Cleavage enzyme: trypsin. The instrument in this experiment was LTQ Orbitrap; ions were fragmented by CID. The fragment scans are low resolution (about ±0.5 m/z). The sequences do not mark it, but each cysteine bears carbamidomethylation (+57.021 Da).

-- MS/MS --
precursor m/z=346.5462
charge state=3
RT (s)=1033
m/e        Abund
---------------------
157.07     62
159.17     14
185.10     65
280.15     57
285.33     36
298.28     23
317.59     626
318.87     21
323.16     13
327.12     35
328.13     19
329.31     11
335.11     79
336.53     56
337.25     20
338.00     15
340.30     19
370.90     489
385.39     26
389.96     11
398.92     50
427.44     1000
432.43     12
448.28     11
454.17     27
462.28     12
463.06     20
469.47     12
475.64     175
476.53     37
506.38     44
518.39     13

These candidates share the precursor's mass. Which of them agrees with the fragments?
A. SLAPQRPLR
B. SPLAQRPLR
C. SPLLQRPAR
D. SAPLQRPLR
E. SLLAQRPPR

Option B.

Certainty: almost certain
Labelled peaks:
* 427.44 = y7^2+
* 317.59 = y8^3+
* 370.90 = y6^2+
* 475.64 = y8^2+
* 280.15 = b3-18
* 385.39 = y3
* 298.28 = b3